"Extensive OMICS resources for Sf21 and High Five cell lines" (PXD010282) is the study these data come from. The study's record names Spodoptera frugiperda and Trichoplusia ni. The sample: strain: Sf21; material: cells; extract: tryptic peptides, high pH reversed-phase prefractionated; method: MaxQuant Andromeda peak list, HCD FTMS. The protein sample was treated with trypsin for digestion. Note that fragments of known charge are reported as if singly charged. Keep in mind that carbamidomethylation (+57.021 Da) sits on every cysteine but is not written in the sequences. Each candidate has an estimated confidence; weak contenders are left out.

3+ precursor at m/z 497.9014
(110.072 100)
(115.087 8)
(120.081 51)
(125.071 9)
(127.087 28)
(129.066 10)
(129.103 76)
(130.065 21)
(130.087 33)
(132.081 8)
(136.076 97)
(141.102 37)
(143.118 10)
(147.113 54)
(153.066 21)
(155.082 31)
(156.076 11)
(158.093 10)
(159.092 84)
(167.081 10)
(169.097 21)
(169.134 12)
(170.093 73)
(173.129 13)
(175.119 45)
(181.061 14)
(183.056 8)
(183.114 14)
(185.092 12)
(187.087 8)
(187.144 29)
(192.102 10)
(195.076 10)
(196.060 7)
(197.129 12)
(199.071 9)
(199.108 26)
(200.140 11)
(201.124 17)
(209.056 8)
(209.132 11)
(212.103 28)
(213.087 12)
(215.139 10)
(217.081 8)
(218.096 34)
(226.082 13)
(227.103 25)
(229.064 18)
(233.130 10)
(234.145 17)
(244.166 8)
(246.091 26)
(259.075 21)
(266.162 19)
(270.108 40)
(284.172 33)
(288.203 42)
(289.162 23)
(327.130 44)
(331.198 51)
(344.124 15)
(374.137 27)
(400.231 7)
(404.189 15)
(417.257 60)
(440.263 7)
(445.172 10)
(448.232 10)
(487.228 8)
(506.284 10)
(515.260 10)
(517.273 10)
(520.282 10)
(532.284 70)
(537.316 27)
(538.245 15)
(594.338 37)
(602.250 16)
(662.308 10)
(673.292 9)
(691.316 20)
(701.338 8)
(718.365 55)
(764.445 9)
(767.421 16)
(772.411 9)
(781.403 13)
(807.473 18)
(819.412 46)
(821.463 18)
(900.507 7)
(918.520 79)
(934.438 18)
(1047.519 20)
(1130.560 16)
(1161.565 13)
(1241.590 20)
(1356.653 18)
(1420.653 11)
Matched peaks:
m/z 147.11: y1 +K
m/z 417.26: y3 +NR
m/z 209.13: y3^2
m/z 532.28: y4 +D
m/z 718.37: y5 +W
m/z 819.41: y6 +T
m/z 934.44: y7 +D
m/z 1047.52: y8 +L
m/z 662.31: y10^2 +EM(ox)
m/z 1420.65: y11 +P
m/z 169.10: b2 +AP
m/z 445.17: b4 +EM(ox)
m/z 673.29: b6 +LD
m/z 129.10: y1-H2O
m/z 130.09: y1-NH3
m/z 400.23: y3-NH3
m/z 515.26: y4-NH3
m/z 701.34: y5-NH3
m/z 1130.56: y9-CH4SO
m/z 1356.65: y11-CH4SO
m/z 141.10: a2
m/z 374.14: int(PEM(ox))
m/z 602.25: int(PEM(ox)LD)
m/z 159.09: immonium W
Suggested sequence: APEM(ox)LDTWDNRK, high
Modifications: oxidation on M4
Elemental formula: C63H98N18O22S
Theoretical neutral mass: 1490.6824 Da
Share of listed intensity explained: 31%
Backbone bonds with an ion: 9 of 11
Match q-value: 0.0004
Precursor neutral mass: 1490.682 Da